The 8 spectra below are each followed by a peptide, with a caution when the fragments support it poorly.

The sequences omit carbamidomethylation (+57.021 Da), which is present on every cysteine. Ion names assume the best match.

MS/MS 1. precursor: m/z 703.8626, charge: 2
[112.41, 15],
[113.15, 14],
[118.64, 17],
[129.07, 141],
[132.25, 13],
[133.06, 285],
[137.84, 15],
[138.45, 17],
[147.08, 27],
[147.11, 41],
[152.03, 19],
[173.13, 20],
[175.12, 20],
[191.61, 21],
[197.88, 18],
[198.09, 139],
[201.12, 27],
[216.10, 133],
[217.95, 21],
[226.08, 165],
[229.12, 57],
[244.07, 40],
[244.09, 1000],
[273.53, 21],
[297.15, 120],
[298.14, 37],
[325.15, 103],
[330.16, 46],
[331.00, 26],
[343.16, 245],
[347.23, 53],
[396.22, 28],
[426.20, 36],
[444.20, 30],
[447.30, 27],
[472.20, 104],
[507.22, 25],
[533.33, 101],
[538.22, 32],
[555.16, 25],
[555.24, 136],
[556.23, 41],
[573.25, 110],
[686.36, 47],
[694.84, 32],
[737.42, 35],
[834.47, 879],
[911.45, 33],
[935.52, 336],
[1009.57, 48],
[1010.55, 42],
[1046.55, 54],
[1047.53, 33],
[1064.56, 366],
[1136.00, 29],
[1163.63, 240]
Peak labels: y1 147.11, y3 347.23, y5 533.33, y7 737.42, y8 834.47, y9 935.52, y10 1064.56, y11 1163.63, b2 244.09, b3 343.16, b4 472.20, b5 573.25, y10-H2O 1046.55, y10-NH3 1047.53, b2-H2O 226.08, b3-H2O 325.15, b5-H2O 555.24, a2 216.10, a4 444.20, int. SI-CO 173.13, int. SI 201.12, int. VE 229.12, int. VET 330.16
Call: N[+0.9840]QVETPGFSVSIK (70%) / NQ[+0.9840]VETPGFSVSIK (30%)
The fragments leave the site open.
Protein: tRNA-dihydrouridine(20a/20b) synthase [NAD(P)+]-like (DUS4L, O95620)
Location: 146-158

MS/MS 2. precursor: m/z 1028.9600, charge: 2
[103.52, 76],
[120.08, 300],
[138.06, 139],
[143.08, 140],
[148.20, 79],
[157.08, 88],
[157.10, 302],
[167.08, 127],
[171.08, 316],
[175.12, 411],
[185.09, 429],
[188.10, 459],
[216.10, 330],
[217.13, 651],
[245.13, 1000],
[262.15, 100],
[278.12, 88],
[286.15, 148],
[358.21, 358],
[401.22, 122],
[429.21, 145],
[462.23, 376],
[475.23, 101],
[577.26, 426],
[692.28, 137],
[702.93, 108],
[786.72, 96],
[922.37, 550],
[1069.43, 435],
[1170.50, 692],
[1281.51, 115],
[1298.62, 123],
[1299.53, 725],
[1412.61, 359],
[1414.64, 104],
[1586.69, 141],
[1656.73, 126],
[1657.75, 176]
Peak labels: y1 175.12, y2 262.15, y4 462.23, y5 577.26, y6 692.28, y8 922.37, y9 1069.43, y10 1170.50, y11 1299.53, y12 1412.61, y14 1656.73, b2 216.10, y2-NH3 245.13, y11-H2O 1281.51, a2 188.10, int. PS-CO 157.10, int. PS-H2O 167.08, int. PS 185.09, int. PFI 358.21, int. PSPF 429.21, imm(F) 120.08, y14 isotope 1657.75
Call: NTPSPFIETFTEDDEASR via the M+1 peak (90%)
Calculated mass: 2054.9069 Da
Matched intensity: 76%
Protein: Glutamate--cysteine ligase catalytic subunit (GCLC, P48506)
Location: 212-229

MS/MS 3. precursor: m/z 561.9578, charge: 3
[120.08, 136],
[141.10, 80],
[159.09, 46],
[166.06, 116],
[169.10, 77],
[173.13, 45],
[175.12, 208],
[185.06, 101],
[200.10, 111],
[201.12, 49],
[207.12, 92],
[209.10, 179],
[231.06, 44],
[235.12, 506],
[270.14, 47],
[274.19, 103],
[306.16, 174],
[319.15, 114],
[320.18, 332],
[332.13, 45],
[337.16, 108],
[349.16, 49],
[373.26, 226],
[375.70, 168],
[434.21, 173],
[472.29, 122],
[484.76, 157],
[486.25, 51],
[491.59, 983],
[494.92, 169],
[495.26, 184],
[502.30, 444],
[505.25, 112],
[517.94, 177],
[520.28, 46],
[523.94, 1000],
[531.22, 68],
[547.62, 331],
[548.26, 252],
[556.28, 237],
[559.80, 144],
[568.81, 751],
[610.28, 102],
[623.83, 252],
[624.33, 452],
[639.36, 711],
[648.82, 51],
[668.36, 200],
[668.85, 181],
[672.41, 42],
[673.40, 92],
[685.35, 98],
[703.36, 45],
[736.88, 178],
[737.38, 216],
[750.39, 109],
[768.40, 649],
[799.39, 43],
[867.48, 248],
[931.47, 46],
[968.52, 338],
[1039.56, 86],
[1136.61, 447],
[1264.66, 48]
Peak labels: y1 175.12, y2 274.19, y3 373.26, y4 502.30, y5 639.36, y5++ 320.18, y6 768.40, y7 867.48, y8 968.52, y8++ 484.76, y9 1039.56, y9++ 520.28, y10 1136.61, y10++ 568.81, y11 1264.66, y12++ 668.36, y13++ 736.88, y13+++ 491.59, y14+++ 523.94, b3 349.16, b5 548.26, y6-H2O 750.39, y6-H2O++ 375.70, y10-H2O++ 559.80, y11-H2O++ 623.83, y11-NH3++ 624.33, b8-H2O 799.39, precursor-NH3+++ 556.28, int. PA-CO 141.10, int. PA 169.10, int. TV-CO 173.13, int. AQ 200.10, int. TV 201.12, int. PH-CO 207.12, int. HA 209.10, int. PH 235.12, int. PAT 270.14, int. PHA 306.16, int. HAQ 337.16, int. PHAQ 434.21, y13++ isotope 737.38
Call: [+43.0058]-APHAQPATVEHEVVR (99%)
Calculated mass: 1682.8489 Da
Matched intensity: 81%
Protein: Protein naked cuticle homolog 2 (NKD2, Q969F2)
Location: 398-412

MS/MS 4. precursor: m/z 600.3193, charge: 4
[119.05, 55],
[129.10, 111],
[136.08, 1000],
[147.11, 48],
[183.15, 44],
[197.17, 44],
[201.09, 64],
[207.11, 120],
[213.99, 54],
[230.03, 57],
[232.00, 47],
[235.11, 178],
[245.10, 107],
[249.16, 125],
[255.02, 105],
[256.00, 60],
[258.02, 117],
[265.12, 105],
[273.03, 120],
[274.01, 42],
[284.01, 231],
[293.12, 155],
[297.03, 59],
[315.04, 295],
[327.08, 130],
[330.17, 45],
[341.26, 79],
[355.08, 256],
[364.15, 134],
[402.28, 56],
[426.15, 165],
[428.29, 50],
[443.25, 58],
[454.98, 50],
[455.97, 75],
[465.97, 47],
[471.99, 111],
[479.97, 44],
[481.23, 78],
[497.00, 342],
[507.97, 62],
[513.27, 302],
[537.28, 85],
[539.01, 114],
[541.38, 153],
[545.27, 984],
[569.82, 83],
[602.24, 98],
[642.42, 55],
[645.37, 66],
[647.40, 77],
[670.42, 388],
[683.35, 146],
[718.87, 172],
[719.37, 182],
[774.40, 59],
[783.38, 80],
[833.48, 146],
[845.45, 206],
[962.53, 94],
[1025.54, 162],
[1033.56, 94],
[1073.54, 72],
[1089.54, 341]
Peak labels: y1 147.11, y3 402.28, y5 645.37, y7 845.45, y9 1089.54, y9++ 545.27, y11++ 683.35, y12++ 718.87, y13++ 783.38, b3 341.26, b4 428.29, b5 541.38, b6 670.42, b7 833.48, b8 962.53, b9 1033.56, y1-H2O 129.10, y9-CH4SO 1025.54, y9-CH4SO++ 513.27, a6 642.42, int. EA 201.09, int. AY-CO 207.11, int. AY 235.11, int. PM[+15.9949] 245.10, int. EY-CO 265.12, int. EY 293.12, int. SLE 330.17, int. YEA 364.15, int. ISLE 443.25, imm(Y) 136.08, y12++ isotope 719.37
Call: KVISLEYEAYLPM[+15.9949]AENEVRK (99%)
Calculated mass: 2397.2250 Da
Matched intensity: 63%
Protein: Molybdopterin synthase catalytic subunit (MOCS2, O96007)
Location: 86-105

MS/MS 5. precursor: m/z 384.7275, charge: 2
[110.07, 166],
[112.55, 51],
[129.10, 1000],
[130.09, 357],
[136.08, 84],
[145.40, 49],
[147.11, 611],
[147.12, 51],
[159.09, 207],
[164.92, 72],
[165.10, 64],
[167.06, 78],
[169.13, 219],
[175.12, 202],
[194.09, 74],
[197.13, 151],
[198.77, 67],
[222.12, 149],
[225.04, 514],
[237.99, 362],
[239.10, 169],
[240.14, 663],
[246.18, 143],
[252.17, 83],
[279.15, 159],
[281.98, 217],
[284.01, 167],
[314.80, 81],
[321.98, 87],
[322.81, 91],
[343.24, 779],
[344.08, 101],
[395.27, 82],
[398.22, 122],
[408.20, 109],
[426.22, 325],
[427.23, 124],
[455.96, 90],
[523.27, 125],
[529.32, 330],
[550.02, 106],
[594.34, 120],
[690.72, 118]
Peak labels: y1 147.11, y2 246.18, y3 343.24, y4 529.32, b2 240.14, b3 426.22, b4 523.27, y1-H2O 129.10, y1-NH3 130.09, b2-H2O 222.12, b3-H2O 408.20, a3 398.22, int. PV-CO 169.13, int. PV 197.13, imm(W) 159.09
Call: [-17.0265]-QKWPVK (95%)
Calculated mass: 767.4330 Da
Matched intensity: 59%
Protein: Molybdopterin synthase catalytic subunit (MOCS2, O96007)
Location: 112-117

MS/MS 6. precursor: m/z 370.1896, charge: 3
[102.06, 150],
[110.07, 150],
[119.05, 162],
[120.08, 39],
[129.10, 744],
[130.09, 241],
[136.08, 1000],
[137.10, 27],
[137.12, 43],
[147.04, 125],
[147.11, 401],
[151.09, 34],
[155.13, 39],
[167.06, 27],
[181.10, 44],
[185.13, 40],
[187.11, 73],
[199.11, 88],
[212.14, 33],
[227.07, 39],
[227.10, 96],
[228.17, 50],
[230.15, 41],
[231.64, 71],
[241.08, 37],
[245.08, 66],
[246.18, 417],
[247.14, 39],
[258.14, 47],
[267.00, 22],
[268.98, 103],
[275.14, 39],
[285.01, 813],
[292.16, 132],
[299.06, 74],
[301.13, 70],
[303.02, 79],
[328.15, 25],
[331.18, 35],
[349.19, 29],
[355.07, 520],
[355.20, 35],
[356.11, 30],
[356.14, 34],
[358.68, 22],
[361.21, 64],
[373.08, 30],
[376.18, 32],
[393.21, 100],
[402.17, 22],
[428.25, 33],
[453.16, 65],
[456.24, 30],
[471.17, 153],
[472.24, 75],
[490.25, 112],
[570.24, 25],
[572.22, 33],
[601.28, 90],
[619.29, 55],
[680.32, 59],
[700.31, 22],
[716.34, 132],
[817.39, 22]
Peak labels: y1 147.11, y2 246.18, y3 361.21, y4 490.25, y5 619.29, y6 716.34, y6++ 358.68, y7 817.39, b2 292.16, b3 393.21, y1-H2O 129.10, y1-NH3 130.09, y2-H2O 228.17, y4-H2O 472.24, y5-H2O 601.28, b3-NH3 376.18, int. TPE 328.15, int. PEE 356.14, int. KTPE 456.24, int. PEED 471.17, int. PEEDV 570.24, imm(E) 102.06, imm(Y) 136.08
Call: YKTPEEDVK (99%)
Calculated mass: 1107.5448 Da
Matched intensity: 54%
Protein: Collagen alpha-1(XII) chain (COL12A1, Q99715)
Location: 1600-1608

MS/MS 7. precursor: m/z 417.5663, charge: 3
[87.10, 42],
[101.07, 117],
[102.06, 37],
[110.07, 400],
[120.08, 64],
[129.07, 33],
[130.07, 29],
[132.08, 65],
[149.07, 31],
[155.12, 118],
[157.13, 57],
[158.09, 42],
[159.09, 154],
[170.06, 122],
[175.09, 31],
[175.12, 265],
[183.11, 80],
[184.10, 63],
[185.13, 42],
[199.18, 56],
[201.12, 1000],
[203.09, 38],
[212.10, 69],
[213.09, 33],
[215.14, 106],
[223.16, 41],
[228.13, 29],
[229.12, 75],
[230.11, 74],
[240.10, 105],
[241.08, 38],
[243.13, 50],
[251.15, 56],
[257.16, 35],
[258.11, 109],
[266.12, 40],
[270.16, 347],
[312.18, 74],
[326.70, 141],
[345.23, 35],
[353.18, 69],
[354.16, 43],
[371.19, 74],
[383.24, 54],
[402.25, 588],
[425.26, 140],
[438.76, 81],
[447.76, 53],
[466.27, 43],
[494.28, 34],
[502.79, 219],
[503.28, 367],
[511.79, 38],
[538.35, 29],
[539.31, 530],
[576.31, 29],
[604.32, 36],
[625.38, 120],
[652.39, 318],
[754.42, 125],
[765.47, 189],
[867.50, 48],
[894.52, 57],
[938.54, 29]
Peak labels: y1 175.12, y3 345.23, y4 402.25, y5 539.31, y5++ 270.16, y6 652.39, y6++ 326.70, y7 765.47, y7++ 383.24, y8 894.52, y8++ 447.76, y9++ 511.79, b2 229.12, y1-NH3 158.09, y2-NH3 257.16, y8-H2O++ 438.76, y9-H2O++ 502.79, y9-NH3++ 503.28, a2 201.12, int. GA 129.07, int. EI-CO 215.14, int. LH-CO 223.16, int. GAV 228.13, int. QE-CO 230.11, int. QE-H2O 240.10, int. EI 243.13, int. LH 251.15, int. QE 258.11, int. HGA 266.12, int. LQE-H2O 353.18, int. LQE 371.19, imm(Q) 101.07, imm(E) 102.06, imm(H) 110.07
Call: N[+0.9840]LQEILHGAVR (98%)
Calculated mass: 1249.6779 Da
Matched intensity: 75%
Protein: Epidermal growth factor receptor (EGFR, P00533)
Location: 139-149

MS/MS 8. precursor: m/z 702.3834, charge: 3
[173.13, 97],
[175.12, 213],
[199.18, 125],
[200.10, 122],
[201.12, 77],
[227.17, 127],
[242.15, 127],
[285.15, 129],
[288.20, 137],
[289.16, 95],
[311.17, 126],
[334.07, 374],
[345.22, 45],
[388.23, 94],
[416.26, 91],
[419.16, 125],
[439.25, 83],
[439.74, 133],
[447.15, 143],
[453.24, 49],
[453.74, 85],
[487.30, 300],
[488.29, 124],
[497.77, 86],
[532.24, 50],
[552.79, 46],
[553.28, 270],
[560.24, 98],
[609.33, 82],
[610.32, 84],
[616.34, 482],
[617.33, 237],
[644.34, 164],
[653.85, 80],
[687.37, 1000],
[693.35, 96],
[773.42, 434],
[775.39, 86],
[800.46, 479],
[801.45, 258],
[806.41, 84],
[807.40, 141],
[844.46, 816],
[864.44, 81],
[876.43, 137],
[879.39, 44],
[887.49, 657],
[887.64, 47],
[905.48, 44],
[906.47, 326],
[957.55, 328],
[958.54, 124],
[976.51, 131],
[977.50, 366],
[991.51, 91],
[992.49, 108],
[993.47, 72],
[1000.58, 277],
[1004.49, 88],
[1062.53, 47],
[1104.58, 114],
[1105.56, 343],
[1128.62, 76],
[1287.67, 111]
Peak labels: y1 175.12, y2 288.20, y3 416.26, y4 487.30, y5 616.34, y6 687.37, y7 800.46, y8 887.49, y9 1000.58, b2 227.17, b6 693.35, b7 807.40, b8 906.47, b8++ 453.74, b9 977.50, b10 1105.56, b10++ 553.28, b12-H2O 1287.67, b12-H2O++ 644.34, a2 199.18, int. LS-CO 173.13, int. AQ 200.10, int. LS 201.12, int. QL 242.15, int. NVA 285.15
Call: ILEAHQ[+0.9840]NVAQLSLAEAQLR (90%) / ILEAHQN[+0.9840]VAQLSLAEAQLR (10%)
The fragments leave the site open.
Calculated mass: 2104.1277 Da
Matched intensity: 54%
Protein: Fermitin family homolog 3 (FERMT3, Q86UX7)
Location: 524-542

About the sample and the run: The analysed material came from Homo sapiens. Cleavage enzyme: trypsin. The peptide ions were fragmented by HCD.